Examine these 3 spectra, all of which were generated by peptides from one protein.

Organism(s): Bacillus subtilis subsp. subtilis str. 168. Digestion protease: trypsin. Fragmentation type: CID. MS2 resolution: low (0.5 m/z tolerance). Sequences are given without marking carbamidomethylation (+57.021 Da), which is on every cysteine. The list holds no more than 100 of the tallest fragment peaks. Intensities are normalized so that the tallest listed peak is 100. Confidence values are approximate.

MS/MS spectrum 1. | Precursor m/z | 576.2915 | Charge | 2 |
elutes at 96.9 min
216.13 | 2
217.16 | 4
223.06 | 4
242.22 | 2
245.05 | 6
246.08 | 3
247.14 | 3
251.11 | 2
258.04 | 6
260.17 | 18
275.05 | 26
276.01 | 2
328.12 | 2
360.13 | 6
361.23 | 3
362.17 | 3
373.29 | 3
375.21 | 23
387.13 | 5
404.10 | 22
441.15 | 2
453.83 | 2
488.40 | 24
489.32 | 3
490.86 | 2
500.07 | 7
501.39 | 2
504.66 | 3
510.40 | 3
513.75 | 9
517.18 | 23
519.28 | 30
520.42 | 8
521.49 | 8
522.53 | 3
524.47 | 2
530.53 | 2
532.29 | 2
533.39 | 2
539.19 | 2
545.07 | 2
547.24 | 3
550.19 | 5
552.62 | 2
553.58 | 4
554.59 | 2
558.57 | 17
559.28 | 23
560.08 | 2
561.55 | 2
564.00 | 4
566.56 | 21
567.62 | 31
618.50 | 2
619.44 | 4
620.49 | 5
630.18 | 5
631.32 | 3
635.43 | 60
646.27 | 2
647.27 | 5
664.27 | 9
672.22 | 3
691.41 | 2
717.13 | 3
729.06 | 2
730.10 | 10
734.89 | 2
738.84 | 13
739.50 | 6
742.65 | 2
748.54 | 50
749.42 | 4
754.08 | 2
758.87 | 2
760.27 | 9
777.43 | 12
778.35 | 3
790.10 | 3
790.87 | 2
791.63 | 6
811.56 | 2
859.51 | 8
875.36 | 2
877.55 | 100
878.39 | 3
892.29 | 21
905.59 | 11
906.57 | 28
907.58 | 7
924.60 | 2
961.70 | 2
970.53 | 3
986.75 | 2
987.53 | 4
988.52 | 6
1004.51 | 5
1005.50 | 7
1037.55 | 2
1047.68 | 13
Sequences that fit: {"NCELFLDLK": "firm, 99%"}
Fragment assignments: 260.17 (y2 +LK); 375.21 (y3 +D); 488.40 (y4 +L); 635.43 (y5 +F); 748.54 (y6 +L); 877.55 (y7 +E); 1037.55 (y8 +C); 519.28 (y8++); 275.05 (b2 +NC); 404.10 (b3 +E); 517.18 (b4 +L); 664.27 (b5 +F); 777.43 (b6 +L); 892.29 (b7 +D); 1005.50 (b8 +L); 859.51 (y7-H2O); 258.04 (b2-NH3); 387.13 (b3-NH3); 500.07 (b4-NH3); 646.27 (b5-H2O); 647.27 (b5-NH3); 760.27 (b6-NH3); 875.36 (b7-NH3); 987.53 (b8-H2O); 988.52 (b8-NH3); 567.62 (precursor-H2O++); 489.32 (y4 13C); 778.35 (b6 13C); 878.39 (y7 13C)

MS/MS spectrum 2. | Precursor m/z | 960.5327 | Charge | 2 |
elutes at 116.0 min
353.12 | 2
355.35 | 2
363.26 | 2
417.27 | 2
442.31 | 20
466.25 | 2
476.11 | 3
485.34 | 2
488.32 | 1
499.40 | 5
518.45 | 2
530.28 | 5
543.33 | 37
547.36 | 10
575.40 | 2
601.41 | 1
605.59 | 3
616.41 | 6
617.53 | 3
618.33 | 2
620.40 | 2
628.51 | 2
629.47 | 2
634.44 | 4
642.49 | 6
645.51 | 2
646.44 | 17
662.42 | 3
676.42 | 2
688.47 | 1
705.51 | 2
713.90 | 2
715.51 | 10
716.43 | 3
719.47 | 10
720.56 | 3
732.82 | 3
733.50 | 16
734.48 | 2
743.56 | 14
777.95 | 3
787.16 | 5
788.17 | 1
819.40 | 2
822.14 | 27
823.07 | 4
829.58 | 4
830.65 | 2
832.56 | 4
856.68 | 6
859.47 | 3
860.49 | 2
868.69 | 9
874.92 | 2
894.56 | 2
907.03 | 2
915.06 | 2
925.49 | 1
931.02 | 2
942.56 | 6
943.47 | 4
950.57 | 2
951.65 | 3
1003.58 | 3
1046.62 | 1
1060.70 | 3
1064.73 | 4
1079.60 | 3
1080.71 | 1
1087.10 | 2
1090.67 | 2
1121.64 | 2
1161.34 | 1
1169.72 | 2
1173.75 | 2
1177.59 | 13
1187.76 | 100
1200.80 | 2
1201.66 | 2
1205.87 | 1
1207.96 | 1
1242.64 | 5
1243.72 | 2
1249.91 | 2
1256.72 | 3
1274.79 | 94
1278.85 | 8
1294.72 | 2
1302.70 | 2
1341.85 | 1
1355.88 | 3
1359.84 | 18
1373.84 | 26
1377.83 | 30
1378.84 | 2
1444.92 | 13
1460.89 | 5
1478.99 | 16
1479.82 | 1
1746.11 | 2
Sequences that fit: {"AIYQAVSPSFLTVTPGIR": "firm, 99%"}
Fragment assignments: 442.31 (y4); 543.33 (y5 +T); 642.49 (y6 +V); 743.56 (y7 +T); 856.68 (y8 +L); 1003.58 (y9 +F); 1187.76 (y11 +PS); 1274.79 (y12 +S); 1373.84 (y13 +V); 1444.92 (y14 +A); 787.16 (y15++ +Q); 868.69 (y16++ +Y); 547.36 (b5); 646.44 (b6 +V); 733.50 (b7 +S); 1064.73 (b10 +PSF); 1177.59 (b11 +L); 1278.85 (b12 +T); 1377.83 (b13 +V); 1478.99 (b14 +T); 1169.72 (y11-H2O); 1256.72 (y12-H2O); 1355.88 (y13-H2O); 530.28 (b5-NH3); 715.51 (b7-H2O); 1359.84 (b13-H2O); 1460.89 (b14-H2O); 705.51 (a7); 951.65 (precursor-H2O++); 734.48 (b7 13C); 1378.84 (b13 13C); 1479.82 (b14 13C)

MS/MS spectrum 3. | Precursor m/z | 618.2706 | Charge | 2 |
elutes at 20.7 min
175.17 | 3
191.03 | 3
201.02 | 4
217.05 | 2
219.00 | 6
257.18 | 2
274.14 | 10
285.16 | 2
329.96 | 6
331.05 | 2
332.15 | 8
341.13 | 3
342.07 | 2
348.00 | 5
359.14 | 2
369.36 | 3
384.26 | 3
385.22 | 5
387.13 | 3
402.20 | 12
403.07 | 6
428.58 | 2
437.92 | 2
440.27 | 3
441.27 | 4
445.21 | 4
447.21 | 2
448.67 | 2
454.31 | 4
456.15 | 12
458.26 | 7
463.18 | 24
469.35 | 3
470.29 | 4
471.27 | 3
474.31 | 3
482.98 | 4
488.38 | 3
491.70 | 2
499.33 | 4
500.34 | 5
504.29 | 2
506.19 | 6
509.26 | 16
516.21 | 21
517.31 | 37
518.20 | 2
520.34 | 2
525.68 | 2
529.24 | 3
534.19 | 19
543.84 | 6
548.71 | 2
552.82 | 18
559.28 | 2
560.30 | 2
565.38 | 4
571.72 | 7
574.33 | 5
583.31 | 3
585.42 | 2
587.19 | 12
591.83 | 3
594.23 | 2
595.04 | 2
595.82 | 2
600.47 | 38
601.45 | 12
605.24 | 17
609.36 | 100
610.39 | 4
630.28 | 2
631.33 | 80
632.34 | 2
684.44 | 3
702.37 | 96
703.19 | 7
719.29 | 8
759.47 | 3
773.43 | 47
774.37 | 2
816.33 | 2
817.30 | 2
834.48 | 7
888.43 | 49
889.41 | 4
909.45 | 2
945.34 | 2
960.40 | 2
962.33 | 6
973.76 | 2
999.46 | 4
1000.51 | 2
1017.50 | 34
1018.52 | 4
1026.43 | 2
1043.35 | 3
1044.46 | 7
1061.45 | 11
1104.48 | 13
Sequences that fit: {"MSEDAANDQVR": "firm, 99%"}
Fragment assignments: 175.17 (y1 +R); 274.14 (y2 +V); 402.20 (y3 +Q); 517.31 (y4 +D); 631.33 (y5 +N); 702.37 (y6 +A); 773.43 (y7 +A); 888.43 (y8 +D); 1017.50 (y9 +E); 509.26 (y9++); 1104.48 (y10 +S); 552.82 (y10++); 219.00 (b2 +MS); 463.18 (b4 +ED); 534.19 (b5 +A); 605.24 (b6 +A); 719.29 (b7 +N); 962.33 (b9 +DQ); 1061.45 (b10 +V); 257.18 (y2-NH3); 384.26 (y3-H2O); 385.22 (y3-NH3); 499.33 (y4-H2O); 684.44 (y6-H2O); 999.46 (y9-H2O); 201.02 (b2-H2O); 516.21 (b5-H2O); 587.19 (b6-H2O); 816.33 (b8-H2O); 817.30 (b8-NH3); 1043.35 (b10-H2O); 1044.46 (b10-NH3); 191.03 (a2); 506.19 (a5); 609.36 (precursor-H2O++); 518.20 (y4 13C); 632.34 (y5 13C); 703.19 (y6 13C); 774.37 (y7 13C); 889.41 (y8 13C); 1018.52 (y9 13C)

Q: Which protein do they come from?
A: Orotidine 5'-phosphate decarboxylase (pyrF, P25971).

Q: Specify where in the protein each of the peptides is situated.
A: NCELFLDLK (54-62), AIYQAVSPSFLTVTPGIR (168-185), MSEDAANDQVR (186-196).

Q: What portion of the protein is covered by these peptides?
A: Of the 239 residues in the protein, the peptides cover 38, or 16%.